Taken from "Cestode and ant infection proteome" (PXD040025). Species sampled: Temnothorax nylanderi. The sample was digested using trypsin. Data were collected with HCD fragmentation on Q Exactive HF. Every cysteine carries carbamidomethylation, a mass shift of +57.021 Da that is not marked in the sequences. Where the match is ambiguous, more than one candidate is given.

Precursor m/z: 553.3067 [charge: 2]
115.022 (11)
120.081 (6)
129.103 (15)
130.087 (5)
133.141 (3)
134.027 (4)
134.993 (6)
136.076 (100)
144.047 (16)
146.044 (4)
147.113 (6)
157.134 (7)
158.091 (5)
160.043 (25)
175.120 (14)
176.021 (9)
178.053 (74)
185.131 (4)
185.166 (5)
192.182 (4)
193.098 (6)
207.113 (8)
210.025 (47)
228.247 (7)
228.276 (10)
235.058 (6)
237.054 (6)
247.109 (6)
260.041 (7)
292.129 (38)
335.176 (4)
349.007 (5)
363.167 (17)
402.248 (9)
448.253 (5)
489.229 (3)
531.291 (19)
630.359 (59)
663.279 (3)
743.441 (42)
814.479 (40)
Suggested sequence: FNTLVEQVR - almost certain, 98%
PTMs: none | Formula: C49H80N14O15 | Monoisotopic mass: 1104.5928 Da | Mass error: +5.5 ppm | Explained intensity: 26% | Bond coverage: 5 of 8 | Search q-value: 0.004 | Neutral mass: 1104.599 Da | Stretches of unproven order: F1-T3, Q7-V8
Explained peaks:
| m/z | ion |
|---|---|
| 120.081 | imm(F) |
| 158.091 | y1-NH3 |
| 175.120 | y1 |
| 335.176 | a3 |
| 363.167 | b3 |
| 402.248 | y3 |
| 531.291 | y4 |
| 630.359 | y5 |
| 743.441 | y6 |